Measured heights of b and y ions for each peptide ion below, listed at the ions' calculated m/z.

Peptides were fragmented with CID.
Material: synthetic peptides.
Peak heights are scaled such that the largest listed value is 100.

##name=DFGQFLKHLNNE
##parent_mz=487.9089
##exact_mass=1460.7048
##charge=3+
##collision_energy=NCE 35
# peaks
mass 148.060; intensity 2.45; ann y1+ | mass 262.103; intensity 1.55; ann y2+ | mass 263.103; intensity 9.69; ann b2+
mass 313.648; intensity 0.87; ann y5++ | mass 320.124; intensity 1.40; ann b3+ | mass 376.146; intensity 1.27; ann y3+
mass 418.719; intensity 0.58; ann b7++ | mass 434.238; intensity 2.52; ann y7++ | mass 448.183; intensity 2.52; ann b4+
mass 507.772; intensity 3.09; ann y8++ | mass 543.790; intensity 1.18; ann b9++ | mass 571.801; intensity 2.90; ann y9++
mass 595.251; intensity 1.57; ann b5+ | mass 600.312; intensity 100.00; ann y10++ | mass 600.812; intensity 100.00; ann b10++
mass 626.289; intensity 1.36; ann y5+ | mass 657.833; intensity 26.39; ann b11++ | mass 673.846; intensity 7.79; ann y11++
mass 708.335; intensity 0.46; ann b6+ | mass 754.384; intensity 0.56; ann y6+ | mass 836.430; intensity 0.12; ann b7+
mass 867.468; intensity 0.36; ann y7+ | mass 973.489; intensity 0.09; ann b8+ | mass 1014.537; intensity 0.20; ann y8+
mass 1086.573; intensity 0.05; ann b9+

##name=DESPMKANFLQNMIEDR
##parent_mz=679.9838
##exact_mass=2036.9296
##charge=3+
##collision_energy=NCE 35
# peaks
mass 245.077; intensity 14.27; ann b2+ | mass 266.640; intensity 0.35; ann y4++ | mass 290.146; intensity 10.34; ann y2+
mass 332.109; intensity 13.87; ann b3+ | mass 332.160; intensity 13.87; ann y5++ | mass 380.171; intensity 0.32; ann b7++
mass 389.182; intensity 4.35; ann y6++ | mass 419.188; intensity 33.59; ann y3+ | mass 429.162; intensity 1.91; ann b4+
mass 437.192; intensity 1.96; ann b8++ | mass 453.211; intensity 8.89; ann y7++ | mass 509.753; intensity 12.84; ann y8++
mass 510.726; intensity 12.32; ann b9++ | mass 532.273; intensity 71.34; ann y4+ | mass 560.202; intensity 4.32; ann b5+
mass 567.268; intensity 22.97; ann b10++ | mass 583.287; intensity 4.50; ann y9++ | mass 631.298; intensity 37.28; ann b11++
mass 640.309; intensity 1.75; ann y10++ | mass 663.313; intensity 22.31; ann y5+ | mass 688.297; intensity 11.21; ann b6+
mass 688.319; intensity 11.21; ann b12++ | mass 739.875; intensity 4.28; ann y12++ | mass 753.839; intensity 73.78; ann b13++
mass 759.334; intensity 3.97; ann b7+ | mass 777.356; intensity 54.20; ann y6+ | mass 805.395; intensity 3.09; ann y13++
mass 810.381; intensity 26.76; ann b14++ | mass 853.921; intensity 83.84; ann y14++ | mass 873.377; intensity 7.32; ann b8+
mass 874.903; intensity 9.42; ann b15++ | mass 897.437; intensity 100.00; ann y15++ | mass 905.415; intensity 48.07; ann y7+
mass 932.416; intensity 6.50; ann b16++ | mass 1018.499; intensity 5.91; ann y8+ | mass 1020.445; intensity 21.96; ann b9+
mass 1133.530; intensity 10.82; ann b10+ | mass 1165.567; intensity 0.40; ann y9+ | mass 1261.588; intensity 2.33; ann b11+
mass 1350.647; intensity 0.21; ann y11+ | mass 1375.631; intensity 0.26; ann b12+ | mass 1619.756; intensity 0.13; ann b14+

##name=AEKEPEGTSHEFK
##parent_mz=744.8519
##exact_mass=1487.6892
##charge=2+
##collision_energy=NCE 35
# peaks
mass 294.181; intensity 5.22; ann y2+ | mass 329.182; intensity 6.05; ann b3+ | mass 403.196; intensity 0.36; ann y7++
mass 423.224; intensity 3.08; ann y3+ | mass 458.225; intensity 36.55; ann b4+ | mass 467.717; intensity 0.11; ann y8++
mass 516.243; intensity 1.77; ann y9++ | mass 555.277; intensity 0.45; ann b5+ | mass 560.283; intensity 2.49; ann y4+
mass 580.765; intensity 1.69; ann y10++ | mass 598.265; intensity 2.15; ann b11++ | mass 644.812; intensity 25.83; ann y11++
mass 647.315; intensity 6.42; ann y5+ | mass 671.799; intensity 4.82; ann b12++ | mass 684.320; intensity 4.68; ann b6+
mass 709.333; intensity 1.98; ann y12++ | mass 748.362; intensity 0.13; ann y6+ | mass 805.384; intensity 8.80; ann y7+
mass 842.389; intensity 1.47; ann b8+ | mass 929.421; intensity 1.57; ann b9+ | mass 934.427; intensity 2.44; ann y8+
mass 1031.479; intensity 100.00; ann y9+ | mass 1066.480; intensity 3.33; ann b10+ | mass 1160.522; intensity 14.84; ann y10+
mass 1195.523; intensity 10.26; ann b11+ | mass 1288.617; intensity 1.78; ann y11+ | mass 1342.591; intensity 1.27; ann b12+